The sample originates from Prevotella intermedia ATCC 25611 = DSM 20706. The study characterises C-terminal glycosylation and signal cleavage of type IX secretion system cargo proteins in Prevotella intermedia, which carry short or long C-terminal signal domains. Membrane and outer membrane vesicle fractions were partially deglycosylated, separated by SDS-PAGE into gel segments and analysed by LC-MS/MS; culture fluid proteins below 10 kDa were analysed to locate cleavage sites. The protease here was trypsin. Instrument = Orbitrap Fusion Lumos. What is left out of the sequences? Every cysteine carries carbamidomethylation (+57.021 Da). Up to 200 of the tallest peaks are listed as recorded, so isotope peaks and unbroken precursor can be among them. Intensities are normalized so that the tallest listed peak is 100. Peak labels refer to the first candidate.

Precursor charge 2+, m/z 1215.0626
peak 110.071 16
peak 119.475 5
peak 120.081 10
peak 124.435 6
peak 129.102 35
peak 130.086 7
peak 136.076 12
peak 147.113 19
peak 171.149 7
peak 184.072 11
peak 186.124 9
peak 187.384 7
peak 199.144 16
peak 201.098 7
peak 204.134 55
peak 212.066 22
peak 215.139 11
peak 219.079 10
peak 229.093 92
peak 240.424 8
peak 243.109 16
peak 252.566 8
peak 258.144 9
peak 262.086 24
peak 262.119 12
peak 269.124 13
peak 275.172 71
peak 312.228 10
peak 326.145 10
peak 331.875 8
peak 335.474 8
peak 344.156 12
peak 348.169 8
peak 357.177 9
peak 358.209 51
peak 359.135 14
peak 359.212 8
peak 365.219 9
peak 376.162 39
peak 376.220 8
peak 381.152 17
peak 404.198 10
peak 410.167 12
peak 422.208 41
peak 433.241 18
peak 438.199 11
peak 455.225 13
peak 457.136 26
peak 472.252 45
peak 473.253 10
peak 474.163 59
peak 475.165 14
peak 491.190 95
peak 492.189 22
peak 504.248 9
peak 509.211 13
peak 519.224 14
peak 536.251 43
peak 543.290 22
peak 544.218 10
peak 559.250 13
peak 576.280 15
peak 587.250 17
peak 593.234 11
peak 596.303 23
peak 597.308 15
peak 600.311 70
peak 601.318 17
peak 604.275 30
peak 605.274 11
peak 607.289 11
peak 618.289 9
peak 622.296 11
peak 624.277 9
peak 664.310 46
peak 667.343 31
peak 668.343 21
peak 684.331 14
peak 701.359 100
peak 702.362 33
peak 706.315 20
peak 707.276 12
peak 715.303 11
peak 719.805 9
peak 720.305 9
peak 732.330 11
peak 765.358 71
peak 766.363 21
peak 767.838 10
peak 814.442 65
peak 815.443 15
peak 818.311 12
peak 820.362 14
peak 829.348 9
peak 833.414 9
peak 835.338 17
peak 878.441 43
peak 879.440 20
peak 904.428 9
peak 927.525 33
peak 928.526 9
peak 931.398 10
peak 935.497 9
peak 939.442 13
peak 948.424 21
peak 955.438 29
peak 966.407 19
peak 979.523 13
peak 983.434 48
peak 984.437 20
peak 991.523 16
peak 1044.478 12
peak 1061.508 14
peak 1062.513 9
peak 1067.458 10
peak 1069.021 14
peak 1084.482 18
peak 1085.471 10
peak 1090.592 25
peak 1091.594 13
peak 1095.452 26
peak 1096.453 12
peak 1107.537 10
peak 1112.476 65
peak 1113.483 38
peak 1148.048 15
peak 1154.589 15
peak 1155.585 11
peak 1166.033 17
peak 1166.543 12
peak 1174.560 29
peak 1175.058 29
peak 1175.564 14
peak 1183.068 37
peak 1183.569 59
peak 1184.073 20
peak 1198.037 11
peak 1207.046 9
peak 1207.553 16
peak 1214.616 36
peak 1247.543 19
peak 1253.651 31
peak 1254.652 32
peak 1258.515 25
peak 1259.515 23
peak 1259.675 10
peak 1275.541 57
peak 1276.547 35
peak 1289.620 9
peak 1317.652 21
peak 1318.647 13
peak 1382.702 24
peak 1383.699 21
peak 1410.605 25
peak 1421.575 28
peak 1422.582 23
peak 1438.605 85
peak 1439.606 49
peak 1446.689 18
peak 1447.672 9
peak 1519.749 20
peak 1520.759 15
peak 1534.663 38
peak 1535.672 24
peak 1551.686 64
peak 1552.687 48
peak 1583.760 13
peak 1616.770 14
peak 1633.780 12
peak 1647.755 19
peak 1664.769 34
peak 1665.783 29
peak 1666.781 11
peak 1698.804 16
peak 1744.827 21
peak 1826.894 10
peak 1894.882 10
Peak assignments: [(147.113, "y1"), (204.134, "y2"), (275.172, "y3"), (422.208, "y4"), (536.251, "y5"), (607.289, "y6"), (664.310, "y7"), (765.358, "y8"), (878.441, "y9"), (991.523, "y10"), (1154.589, "y11"), (1317.652, "y12"), (1446.689, "y13"), (1583.760, "y14"), (229.093, "b2"), (376.162, "b3"), (491.190, "b4"), (604.275, "b5"), (732.330, "b6"), (983.434, "b8"), (1112.476, "b9"), (1275.541, "b10"), (1438.605, "b11"), (719.805, "b11^2"), (1551.686, "b12"), (1664.769, "b13"), (129.102, "y1-H2O"), (130.086, "y1-NH3"), (186.124, "y2-H2O"), (258.144, "y3-NH3"), (358.209, "y4-CH4SO"), (404.198, "y4-H2O"), (472.252, "y5-CH4SO"), (519.224, "y5-NH3"), (543.290, "y6-CH4SO"), (600.311, "y7-CH4SO"), (701.359, "y8-CH4SO"), (814.442, "y9-CH4SO"), (927.525, "y10-CH4SO"), (1090.592, "y11-CH4SO"), (1253.651, "y12-CH4SO"), (1382.702, "y13-CH4SO"), (1519.749, "y14-CH4SO"), (904.428, "y16-H2O^2"), (212.066, "b2-NH3"), (359.135, "b3-NH3"), (474.163, "b4-NH3"), (587.250, "b5-NH3"), (715.303, "b6-NH3"), (829.348, "b7-NH3"), (966.407, "b8-NH3"), (1095.452, "b9-NH3"), (1258.515, "b10-NH3"), (1421.575, "b11-NH3"), (1534.663, "b12-NH3"), (767.838, "b12-NH3^2"), (1647.755, "b13-NH3"), (201.098, "a2"), (348.169, "a3"), (576.280, "a5"), (955.438, "a8"), (1084.482, "a9"), (1247.543, "a10"), (1410.605, "a11"), (1183.068, "precursor-CH4SO^2"), (215.139, "IT internal"), (219.079, "M[Oxidation]A internal"), (243.109, "QN internal"), (262.086, "NM[Oxidation] internal"), (262.119, "NF internal"), (344.156, "TGAN internal"), (357.177, "DIQ internal"), (381.152, "NHE internal"), (504.248, "FDIQ internal"), (509.211, "QNHE internal"), (544.218, "NHEY internal"), (593.234, "HEYY internal"), (110.071, "imm. H"), (120.081, "imm. F"), (136.076, "imm. Y"), (359.212, "y4-CH4SO isotope"), (473.253, "y5-CH4SO isotope"), (475.165, "b4-NH3 isotope"), (492.189, "b4 isotope"), (601.318, "y7-CH4SO isotope"), (605.274, "b5 isotope"), (702.362, "y8-CH4SO isotope"), (720.305, "b11^2 isotope"), (766.363, "y8 isotope"), (815.443, "y9-CH4SO isotope"), (879.440, "y9 isotope"), (928.526, "y10-CH4SO isotope"), (984.437, "b8 isotope"), (1091.594, "y11-CH4SO isotope"), (1096.453, "b9-NH3 isotope"), (1113.483, "b9 isotope"), (1155.585, "y11 isotope"), (1183.569, "precursor-CH4SO^2 isotope"), (1184.073, "precursor-CH4SO^2 2nd isotope"), (1254.652, "y12-CH4SO isotope"), (1259.515, "b10-NH3 isotope"), (1276.547, "b10 isotope"), (1318.647, "y12 isotope"), (1383.699, "y13-CH4SO isotope"), (1422.582, "b11-NH3 isotope"), (1439.606, "b11 isotope"), (1520.759, "y14-CH4SO isotope"), (1535.672, "b12-NH3 isotope"), (1552.687, "b12 isotope"), (1665.783, "b13 isotope"), (1666.781, "b13 2nd isotope")]
Likeliest peptide: NNFDIQNHEYYIITGANM[Oxidation]AGK
Conf.: almost certain
Monoisotopic mass: 2428.1118 Da | Error: -0.5 ppm | Share of listed intensity explained: 77% | Stretches of unproven order: none
Looks chimeric with: VVLESDSKTM[Oxidation]EEVVVVAYGTQK, charge 2, m/z 1214.11; its peaks: b2 199.144, b3 312.228, y3 376.220, y4 433.241, y5 596.303, y6 667.343